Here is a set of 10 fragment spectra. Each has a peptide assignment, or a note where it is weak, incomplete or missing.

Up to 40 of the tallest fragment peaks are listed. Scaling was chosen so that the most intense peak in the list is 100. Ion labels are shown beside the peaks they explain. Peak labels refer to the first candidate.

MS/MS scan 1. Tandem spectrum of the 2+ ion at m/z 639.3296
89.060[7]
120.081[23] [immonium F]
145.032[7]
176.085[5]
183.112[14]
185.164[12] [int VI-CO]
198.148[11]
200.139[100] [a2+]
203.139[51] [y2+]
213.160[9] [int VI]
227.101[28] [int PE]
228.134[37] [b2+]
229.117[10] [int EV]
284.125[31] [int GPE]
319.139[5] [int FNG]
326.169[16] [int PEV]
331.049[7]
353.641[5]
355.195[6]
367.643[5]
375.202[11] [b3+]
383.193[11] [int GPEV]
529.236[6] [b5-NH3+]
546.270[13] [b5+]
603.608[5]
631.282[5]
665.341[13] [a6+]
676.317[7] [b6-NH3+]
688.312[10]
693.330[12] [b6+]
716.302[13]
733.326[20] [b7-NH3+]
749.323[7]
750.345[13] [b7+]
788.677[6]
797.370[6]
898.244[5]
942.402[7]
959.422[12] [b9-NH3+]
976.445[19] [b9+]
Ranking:
  NIFNGFGPEVIA: 0.99
Molecular formula: C60H88N14O17; Theoretical neutral mass: 1276.6452 Da; Intensity explained: 78%

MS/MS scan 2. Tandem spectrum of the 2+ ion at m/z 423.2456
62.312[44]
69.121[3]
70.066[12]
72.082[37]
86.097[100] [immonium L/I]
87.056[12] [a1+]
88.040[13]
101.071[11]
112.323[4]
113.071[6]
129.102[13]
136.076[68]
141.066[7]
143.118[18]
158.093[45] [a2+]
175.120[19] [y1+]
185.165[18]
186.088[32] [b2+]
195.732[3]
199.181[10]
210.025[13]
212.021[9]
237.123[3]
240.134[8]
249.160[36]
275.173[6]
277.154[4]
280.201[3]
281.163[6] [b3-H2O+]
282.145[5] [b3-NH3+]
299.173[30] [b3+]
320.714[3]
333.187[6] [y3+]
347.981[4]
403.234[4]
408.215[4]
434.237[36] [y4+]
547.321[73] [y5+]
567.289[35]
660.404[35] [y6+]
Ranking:
  NAILTASR: 0.99
Molecular formula: C35H64N12O12; Theoretical neutral mass: 844.4767 Da; Intensity explained: 50%

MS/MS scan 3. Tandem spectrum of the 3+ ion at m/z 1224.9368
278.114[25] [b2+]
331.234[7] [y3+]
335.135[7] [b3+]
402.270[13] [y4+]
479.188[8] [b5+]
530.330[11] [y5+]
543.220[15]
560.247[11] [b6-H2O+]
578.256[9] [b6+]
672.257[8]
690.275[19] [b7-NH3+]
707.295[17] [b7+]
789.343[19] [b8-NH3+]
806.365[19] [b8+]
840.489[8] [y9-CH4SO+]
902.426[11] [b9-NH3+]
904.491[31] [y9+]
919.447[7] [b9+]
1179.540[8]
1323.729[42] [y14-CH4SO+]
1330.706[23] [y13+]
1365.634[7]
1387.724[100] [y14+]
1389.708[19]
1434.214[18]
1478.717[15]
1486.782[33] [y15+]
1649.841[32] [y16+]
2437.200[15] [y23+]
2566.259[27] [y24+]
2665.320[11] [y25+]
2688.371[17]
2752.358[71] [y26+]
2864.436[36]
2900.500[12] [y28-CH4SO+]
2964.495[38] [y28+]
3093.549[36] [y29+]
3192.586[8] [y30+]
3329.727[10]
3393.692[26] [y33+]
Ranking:
  NYGGSVEVLSVEGEDC[Carbamidomethyl]VVKYVGPESIGM[Oxidation]GIQAAIK at M+2: 0.99
Molecular formula: C159H256N40O55S2; Theoretical neutral mass: 3669.7906 Da; Intensity explained: 82%

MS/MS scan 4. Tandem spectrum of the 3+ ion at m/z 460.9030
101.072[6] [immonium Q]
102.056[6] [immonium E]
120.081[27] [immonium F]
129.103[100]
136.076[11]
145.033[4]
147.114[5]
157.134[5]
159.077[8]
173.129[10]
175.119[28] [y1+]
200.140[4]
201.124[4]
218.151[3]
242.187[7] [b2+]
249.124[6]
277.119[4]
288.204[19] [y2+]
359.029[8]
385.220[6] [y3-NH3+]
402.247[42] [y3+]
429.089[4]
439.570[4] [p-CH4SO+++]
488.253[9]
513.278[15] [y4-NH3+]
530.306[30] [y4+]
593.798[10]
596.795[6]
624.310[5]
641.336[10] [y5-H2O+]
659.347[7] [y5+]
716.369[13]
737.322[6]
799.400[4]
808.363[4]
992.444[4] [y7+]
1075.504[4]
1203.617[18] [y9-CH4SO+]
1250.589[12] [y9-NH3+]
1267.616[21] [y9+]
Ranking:
  IKFE[Carbamidomethyl]M[Oxidation]EQNLR: 0.60
  IKFEM[Oxidation]E[Carbamidomethyl]QNLR: 0.10
  anything else: 0.30
The doubt is over which residue is modified.

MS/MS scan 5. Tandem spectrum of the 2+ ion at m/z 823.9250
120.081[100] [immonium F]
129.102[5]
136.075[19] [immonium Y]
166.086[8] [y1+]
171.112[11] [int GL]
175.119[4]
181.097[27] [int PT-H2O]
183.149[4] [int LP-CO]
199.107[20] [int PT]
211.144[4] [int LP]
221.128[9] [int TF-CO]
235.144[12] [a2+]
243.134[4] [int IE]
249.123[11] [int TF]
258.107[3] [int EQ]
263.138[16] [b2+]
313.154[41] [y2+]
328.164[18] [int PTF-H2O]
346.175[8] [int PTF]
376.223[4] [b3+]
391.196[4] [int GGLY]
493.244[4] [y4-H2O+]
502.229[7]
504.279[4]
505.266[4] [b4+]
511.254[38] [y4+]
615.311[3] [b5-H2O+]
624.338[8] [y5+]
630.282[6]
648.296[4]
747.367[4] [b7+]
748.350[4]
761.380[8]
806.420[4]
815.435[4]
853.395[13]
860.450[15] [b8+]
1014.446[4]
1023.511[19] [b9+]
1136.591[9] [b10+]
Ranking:
  YVIEQGGLYLPTFF: 0.99
Molecular formula: C82H115N15O21; Theoretical neutral mass: 1645.8392 Da; Intensity explained: 87%

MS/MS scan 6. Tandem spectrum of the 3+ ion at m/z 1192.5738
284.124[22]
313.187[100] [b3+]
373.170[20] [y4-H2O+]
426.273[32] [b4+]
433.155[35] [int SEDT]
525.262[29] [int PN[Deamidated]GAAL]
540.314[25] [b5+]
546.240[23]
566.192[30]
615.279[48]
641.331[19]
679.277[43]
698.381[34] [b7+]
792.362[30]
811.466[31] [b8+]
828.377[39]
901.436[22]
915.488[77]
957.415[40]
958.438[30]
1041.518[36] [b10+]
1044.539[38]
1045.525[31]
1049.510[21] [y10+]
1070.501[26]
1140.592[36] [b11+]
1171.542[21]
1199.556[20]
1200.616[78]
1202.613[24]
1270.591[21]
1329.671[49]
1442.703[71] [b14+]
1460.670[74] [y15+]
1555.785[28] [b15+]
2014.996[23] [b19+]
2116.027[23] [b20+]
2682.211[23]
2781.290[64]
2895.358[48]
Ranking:
  IAQLNSAIDDVSSQLKSEDTPN[Deamidated]GAALSTDEIEATA: 0.90
Molecular formula: C148H243N39O63; Theoretical neutral mass: 3574.7010 Da; Intensity explained: 42%

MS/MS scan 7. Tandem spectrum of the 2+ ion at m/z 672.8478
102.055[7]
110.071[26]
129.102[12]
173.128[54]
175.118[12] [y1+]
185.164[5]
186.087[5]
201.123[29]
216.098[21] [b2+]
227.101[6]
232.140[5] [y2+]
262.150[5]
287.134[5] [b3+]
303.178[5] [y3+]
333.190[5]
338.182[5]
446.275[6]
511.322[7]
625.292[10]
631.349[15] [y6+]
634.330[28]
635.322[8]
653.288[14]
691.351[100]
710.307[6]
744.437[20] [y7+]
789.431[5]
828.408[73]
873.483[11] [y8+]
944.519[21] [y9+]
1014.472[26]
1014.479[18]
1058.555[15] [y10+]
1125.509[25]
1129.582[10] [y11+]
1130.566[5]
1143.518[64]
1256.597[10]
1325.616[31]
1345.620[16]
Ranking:
  TNANAQ[Deamidated]INTLAGR: 0.99
Molecular formula: C54H93N19O21; Theoretical neutral mass: 1343.6793 Da; Intensity explained: 19%

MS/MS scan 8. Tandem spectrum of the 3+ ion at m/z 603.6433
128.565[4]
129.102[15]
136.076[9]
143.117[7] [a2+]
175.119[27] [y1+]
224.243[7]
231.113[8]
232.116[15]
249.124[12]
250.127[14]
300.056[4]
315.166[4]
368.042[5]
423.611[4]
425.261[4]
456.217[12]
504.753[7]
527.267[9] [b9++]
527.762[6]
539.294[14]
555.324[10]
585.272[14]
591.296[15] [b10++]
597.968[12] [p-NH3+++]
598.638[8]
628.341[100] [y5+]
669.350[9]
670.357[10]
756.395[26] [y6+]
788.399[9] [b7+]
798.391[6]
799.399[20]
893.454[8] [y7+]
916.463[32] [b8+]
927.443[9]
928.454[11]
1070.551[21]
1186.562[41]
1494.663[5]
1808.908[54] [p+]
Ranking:
  AVRFQGQ[Deamidated]QHQPEQVR: 0.50
  AVRFQ[Deamidated]GQQHQPEQVR: 0.35
  anything else: 0.15
The doubt is over which residue is modified.

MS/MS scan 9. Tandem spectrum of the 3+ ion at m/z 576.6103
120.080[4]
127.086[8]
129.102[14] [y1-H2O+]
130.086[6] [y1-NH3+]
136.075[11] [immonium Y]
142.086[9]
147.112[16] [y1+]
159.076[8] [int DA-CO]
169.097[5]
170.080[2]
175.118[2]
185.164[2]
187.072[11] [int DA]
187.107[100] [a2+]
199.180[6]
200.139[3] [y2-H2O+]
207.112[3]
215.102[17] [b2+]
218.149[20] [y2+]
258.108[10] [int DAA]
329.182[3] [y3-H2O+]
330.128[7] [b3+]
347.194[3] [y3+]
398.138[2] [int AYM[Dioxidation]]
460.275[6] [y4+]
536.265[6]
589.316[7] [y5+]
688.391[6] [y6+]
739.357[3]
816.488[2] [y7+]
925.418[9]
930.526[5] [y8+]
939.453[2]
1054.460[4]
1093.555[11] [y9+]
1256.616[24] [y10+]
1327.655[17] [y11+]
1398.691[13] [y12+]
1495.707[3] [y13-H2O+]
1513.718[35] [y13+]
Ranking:
  DVDAAYM[Dioxidation]NKVELEAK: 0.90
Molecular formula: C73H118N18O28S; Theoretical neutral mass: 1726.8084 Da; Intensity explained: 85%; Protein match: Keratin, type II cytoskeletal 5 (KRT5, P13647)

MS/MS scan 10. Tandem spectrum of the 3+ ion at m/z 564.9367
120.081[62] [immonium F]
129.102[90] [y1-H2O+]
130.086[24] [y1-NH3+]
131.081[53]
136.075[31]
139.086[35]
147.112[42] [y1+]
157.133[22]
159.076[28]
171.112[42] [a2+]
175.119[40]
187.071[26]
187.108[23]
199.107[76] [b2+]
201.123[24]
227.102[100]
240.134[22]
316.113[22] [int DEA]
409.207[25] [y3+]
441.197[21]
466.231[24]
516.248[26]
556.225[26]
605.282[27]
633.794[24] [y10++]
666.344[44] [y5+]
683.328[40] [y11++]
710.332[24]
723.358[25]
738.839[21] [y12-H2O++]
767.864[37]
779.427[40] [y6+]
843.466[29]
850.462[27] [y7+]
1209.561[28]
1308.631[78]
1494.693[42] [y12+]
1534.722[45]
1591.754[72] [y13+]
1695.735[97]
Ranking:
  TPEVD[Carbamidomethyl]DEALEKFDK: 0.15
  TPEVDD[Carbamidomethyl]EALEKFDK: 0.15
  TPEVDDE[Carbamidomethyl]ALEKFDK: 0.15
  TPE[Carbamidomethyl]VDDEALEKFDK: 0.10
  anything else: 0.45
The doubt is over which residue is modified.

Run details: Origin (species): Arabidopsis thaliana. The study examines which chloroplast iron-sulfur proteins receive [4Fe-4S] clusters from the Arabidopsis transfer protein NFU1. The proteins underwent trypsin digestion. Which instrument? Q Exactive. The software merged each recognised isotope cluster into one peak at charge 1.